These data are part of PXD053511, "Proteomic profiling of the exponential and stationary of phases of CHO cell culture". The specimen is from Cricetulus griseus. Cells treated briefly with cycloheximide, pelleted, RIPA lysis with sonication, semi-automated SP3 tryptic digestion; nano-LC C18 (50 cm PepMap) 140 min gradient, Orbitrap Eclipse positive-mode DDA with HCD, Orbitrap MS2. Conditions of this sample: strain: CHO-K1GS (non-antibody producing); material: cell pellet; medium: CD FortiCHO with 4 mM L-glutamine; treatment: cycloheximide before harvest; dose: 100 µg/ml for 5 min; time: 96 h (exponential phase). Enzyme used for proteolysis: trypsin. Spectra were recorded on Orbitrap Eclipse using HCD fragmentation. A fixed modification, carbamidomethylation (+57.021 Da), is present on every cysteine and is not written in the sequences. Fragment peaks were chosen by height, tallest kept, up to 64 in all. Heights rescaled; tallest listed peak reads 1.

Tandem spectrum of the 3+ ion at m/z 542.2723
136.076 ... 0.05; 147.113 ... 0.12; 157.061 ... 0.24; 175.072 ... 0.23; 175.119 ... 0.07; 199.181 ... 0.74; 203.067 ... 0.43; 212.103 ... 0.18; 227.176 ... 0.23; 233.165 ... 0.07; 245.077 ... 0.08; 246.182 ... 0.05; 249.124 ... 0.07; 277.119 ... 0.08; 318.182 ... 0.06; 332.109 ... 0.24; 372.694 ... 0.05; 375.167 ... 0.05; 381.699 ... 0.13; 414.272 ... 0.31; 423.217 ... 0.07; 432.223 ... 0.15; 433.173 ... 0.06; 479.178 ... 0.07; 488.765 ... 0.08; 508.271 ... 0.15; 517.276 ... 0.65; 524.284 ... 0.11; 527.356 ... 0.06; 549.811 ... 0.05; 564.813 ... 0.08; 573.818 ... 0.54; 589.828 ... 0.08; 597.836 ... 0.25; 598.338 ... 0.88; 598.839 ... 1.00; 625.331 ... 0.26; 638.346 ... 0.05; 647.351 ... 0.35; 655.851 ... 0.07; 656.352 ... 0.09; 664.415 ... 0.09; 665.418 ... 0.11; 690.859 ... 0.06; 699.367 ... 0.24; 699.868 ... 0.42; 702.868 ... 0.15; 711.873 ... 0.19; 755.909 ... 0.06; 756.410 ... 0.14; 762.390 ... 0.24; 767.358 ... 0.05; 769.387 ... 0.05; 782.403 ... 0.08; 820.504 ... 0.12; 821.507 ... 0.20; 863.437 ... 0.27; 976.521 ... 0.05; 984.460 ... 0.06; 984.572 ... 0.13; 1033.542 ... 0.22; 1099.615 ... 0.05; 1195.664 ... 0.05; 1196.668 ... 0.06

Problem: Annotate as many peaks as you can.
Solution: 175.119 [y1 +R], 524.284 [y4 +YSV], 625.331 [y5 +T], 762.390 [y6 +H], 381.699 [y6++], 863.437 [y7 +T], 432.223 [y7++], 976.521 [y8 +L], 488.765 [y8++], 1033.542 [y9 +G], 517.276 [y9++], 573.818 [y10++ +L], 647.351 [y11++ +F], 711.873 [y12++ +E], 769.387 [y13++ +D], 203.067 [b2 +SD], 332.109 [b3 +E], 479.178 [b4 +F], 372.694 [y6-H2O++], 423.217 [y7-H2O++], 508.271 [y9-H2O++], 564.813 [y10-H2O++], 638.346 [y11-H2O++], 702.868 [y12-H2O++], 175.072 [a2], 245.077 [internal DE], 249.124 [internal EF-CO], 277.119 [internal EF], 318.182 [internal FLG], 136.076 [imm. Y]

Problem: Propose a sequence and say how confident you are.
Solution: SDEFLGLTHTYSVR (confident)

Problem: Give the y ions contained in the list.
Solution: y1, y4, y5, y6, y7, y8, y9, y10, y11, y12 and y13.

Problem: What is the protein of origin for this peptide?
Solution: Transmembrane 9 superfamily member (Tm9sf1, G3HDD7), residues 194 to 207.

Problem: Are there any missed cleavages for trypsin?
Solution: No missed sites.

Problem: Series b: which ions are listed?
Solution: b2, b3 and b4.